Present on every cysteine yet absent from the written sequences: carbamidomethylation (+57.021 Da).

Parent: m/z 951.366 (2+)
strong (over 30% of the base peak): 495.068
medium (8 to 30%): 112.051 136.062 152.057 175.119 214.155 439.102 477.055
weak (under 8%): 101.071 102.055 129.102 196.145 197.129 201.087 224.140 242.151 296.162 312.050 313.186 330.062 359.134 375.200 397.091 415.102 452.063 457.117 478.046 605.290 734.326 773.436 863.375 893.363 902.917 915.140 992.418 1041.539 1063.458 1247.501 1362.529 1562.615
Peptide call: QLAEDS[Phospho]DAEEETEAER
Probability: 0.99
Elemental formula: C71H113N20O39P; Calculated mass: 1900.7211 Da; Matched intensity: 25%; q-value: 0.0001; From protein: Eukaryotic translation initiation factor 3 subunit J (hcr-1, Q7S931); Taxon: Neurospora crassa; Neutral mass: 1900.717 Da; Order taken from the database: Q1-L2, E4-D7, T12-E13, A14-E15
Annotation: 101.07 -> a1, 102.06 -> E immonium, 175.12 -> y1, 214.16 -> a2, 224.14 -> b2-H2O, 242.15 -> b2, 296.16 -> b3-NH3, 313.19 -> b3, 375.20 -> y3, 605.29 -> y5, 734.33 -> y6, 863.38 -> y7, 992.42 -> y8, 1063.46 -> y9, 1247.50 -> y11-H3PO4, 1362.53 -> y12-H3PO4, 1562.62 -> y14-H3PO4

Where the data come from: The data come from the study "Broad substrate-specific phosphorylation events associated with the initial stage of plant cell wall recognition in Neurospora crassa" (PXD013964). The biological material was derived from Neurospora crassa. Conditions of this sample: strain: FGSC 2489; genotype: wild type; medium: Vogel's salts, pre-grown on 2% sucrose; treatment: cellobiose; dose: 0.5%; time: 2 minute; extract: IMAC phosphopeptide enrichment. The proteins had been digested by trypsin. Which instrument? Q Exactive.